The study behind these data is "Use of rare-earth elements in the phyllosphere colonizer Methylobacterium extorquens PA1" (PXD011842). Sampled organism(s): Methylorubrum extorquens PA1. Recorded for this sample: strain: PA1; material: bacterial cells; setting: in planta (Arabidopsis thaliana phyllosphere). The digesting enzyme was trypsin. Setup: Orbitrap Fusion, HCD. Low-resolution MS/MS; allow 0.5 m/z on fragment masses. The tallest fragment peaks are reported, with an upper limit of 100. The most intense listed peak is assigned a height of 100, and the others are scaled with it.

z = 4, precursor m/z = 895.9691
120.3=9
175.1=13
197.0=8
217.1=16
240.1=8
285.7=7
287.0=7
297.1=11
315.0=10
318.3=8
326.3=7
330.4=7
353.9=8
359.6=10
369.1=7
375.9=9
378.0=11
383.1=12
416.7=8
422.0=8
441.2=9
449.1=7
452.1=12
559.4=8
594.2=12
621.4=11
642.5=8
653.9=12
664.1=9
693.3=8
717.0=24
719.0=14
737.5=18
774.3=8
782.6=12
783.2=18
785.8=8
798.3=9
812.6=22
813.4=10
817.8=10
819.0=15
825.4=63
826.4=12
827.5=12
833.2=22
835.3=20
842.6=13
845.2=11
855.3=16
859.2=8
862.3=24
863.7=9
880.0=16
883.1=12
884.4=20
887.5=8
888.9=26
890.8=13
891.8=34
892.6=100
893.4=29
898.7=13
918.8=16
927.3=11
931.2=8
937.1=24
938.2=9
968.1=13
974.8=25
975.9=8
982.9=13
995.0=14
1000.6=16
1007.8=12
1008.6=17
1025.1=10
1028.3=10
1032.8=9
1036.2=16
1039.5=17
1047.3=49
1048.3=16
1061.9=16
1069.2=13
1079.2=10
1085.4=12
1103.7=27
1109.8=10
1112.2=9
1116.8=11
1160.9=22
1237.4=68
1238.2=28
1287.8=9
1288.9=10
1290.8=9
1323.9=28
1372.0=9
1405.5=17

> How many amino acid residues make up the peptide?
The peptide is 33 residues long.

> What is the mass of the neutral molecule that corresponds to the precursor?
3579.847 Da. Working: subtract the proton mass 1.00728 from the m/z, then multiply by 4.

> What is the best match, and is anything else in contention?
EGQPFTLYATPGILASVSDNRVFDVMAAEVVKR (confidence 0.98)

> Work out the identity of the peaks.
1237.4: y(23)++, 825.4: y(23)+++, 1047.3: y(19)++, 891.8: precursor-H2O++++, 1103.7: y(20)++, 974.8: b(19)++ or y(27)+++, 918.8: y(16)++, 175.1: y(1), 968.1: y(17)++, 297.1: b(3)-H2O, 1109.8: b(21)++, 1287.8: y(24)++, 559.4: b(5) or y(10)++, 287.0: a(3)

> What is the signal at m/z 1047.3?
What appears at m/z 1047.3 is y(19)++, namely the last 19 residues (ASVSDNRVFDVMAAEVVKR), charge 2+.

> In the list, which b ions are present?
b21.

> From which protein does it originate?
Coenzyme PQQ synthesis protein B (pqqB, A9W3R2), residues 102 to 134.